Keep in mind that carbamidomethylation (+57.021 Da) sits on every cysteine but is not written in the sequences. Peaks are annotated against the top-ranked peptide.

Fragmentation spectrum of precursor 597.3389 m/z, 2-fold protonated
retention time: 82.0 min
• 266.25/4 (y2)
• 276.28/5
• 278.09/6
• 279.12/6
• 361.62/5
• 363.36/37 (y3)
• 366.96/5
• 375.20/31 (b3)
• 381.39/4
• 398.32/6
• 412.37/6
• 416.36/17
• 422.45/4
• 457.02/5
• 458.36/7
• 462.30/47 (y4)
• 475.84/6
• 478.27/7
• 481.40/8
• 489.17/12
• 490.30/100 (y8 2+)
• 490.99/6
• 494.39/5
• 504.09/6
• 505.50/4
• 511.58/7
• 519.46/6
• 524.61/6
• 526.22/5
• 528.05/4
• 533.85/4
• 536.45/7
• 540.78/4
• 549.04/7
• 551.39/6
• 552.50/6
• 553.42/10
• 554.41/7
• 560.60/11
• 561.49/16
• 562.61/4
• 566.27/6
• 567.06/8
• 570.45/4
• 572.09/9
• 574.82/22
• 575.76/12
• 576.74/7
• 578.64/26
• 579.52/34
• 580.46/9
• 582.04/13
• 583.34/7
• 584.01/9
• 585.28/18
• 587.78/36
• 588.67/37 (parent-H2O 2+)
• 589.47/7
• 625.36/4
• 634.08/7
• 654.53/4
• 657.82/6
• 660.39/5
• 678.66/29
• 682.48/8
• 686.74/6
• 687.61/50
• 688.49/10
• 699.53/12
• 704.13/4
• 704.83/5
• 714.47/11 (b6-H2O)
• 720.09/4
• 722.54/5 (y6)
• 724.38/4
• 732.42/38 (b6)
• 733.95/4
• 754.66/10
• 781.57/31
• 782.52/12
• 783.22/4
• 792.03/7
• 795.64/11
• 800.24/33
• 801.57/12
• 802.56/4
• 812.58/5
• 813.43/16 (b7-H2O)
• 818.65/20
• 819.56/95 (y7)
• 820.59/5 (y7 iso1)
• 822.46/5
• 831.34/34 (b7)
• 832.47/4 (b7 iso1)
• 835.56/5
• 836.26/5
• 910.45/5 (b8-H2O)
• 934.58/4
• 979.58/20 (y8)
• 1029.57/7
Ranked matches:
- VDCPFIVPLK(+6) 0.99
PTMs: a heavy SILAC label on K10 | Explained intensity: 38% | Bonds covered: 6 of 9 | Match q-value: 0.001

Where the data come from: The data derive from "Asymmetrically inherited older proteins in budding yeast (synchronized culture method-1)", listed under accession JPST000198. The sample was prepared from Saccharomyces cerevisiae. The sample was digested using trypsin. Note that the instrument was LTQ Orbitrap. Expect fragment mass errors of up to 0.5 m/z.